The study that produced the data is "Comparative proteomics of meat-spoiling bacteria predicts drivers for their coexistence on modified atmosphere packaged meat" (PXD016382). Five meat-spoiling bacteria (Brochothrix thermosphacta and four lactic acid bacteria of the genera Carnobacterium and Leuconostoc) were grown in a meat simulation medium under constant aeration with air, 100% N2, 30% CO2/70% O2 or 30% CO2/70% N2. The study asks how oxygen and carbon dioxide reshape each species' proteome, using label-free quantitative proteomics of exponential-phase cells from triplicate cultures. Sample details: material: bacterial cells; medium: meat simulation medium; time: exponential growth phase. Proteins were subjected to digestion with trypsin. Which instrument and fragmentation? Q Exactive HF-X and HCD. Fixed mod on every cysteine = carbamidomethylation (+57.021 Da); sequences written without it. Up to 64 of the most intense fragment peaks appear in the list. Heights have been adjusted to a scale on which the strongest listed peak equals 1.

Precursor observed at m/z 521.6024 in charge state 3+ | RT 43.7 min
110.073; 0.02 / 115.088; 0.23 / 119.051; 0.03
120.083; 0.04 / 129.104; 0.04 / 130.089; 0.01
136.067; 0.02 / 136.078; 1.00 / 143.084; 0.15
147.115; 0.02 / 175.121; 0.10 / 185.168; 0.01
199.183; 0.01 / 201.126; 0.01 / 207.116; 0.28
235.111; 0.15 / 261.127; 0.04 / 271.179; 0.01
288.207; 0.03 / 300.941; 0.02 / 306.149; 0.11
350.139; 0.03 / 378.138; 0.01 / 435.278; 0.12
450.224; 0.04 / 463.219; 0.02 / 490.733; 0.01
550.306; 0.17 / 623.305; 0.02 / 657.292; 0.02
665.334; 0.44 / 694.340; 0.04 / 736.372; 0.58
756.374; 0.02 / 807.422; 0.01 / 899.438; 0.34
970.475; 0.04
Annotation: {"y1+": 147.115, "y5+": 463.219, "y7+": 657.292, "y8+": 756.374, "b5+": 623.305, "b6+": 694.340, "b7+": 807.422, "y1-H2O+": 129.104, "y1-NH3+": 130.089, "immonium H": 110.073}
Top hit: HGEWLAIVGHN[+0.9840]GSGK 85%
Modified residues: deamidation on N11; Error: +13.8 ppm; Bonds covered: 6 of 14; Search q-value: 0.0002; Species: Brochothrix thermosphacta; Order taken from the database: H1-L5, G9-H10, N11-G14